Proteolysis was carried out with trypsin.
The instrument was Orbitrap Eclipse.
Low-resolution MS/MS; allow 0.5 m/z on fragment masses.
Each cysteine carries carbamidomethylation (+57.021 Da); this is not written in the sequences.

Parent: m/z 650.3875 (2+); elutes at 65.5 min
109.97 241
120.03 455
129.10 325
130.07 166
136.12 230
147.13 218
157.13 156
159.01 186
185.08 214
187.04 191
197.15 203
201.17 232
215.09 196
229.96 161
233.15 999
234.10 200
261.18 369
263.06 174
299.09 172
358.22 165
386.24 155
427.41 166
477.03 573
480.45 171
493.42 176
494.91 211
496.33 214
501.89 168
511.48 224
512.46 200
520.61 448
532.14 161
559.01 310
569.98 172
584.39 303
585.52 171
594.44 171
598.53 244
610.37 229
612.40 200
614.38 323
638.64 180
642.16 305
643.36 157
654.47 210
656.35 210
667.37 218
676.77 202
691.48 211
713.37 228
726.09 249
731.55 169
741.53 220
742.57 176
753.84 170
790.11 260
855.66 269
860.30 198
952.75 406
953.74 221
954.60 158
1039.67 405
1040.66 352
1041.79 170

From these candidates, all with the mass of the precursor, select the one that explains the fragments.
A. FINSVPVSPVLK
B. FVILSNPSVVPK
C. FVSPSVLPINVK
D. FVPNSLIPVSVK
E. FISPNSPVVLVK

The answer is FISPNSPVVLVK, option E.

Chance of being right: 99%
Fragment ions:
233.15,a2
477.03,y9²⁺
520.61,y10²⁺
952.75,y9
1039.67,y10
261.18,b2
129.10,y1-H2O
855.66,y8
953.74,y9 13C
741.53,y7
147.13,y1
654.47,y6
427.41,b4-H2O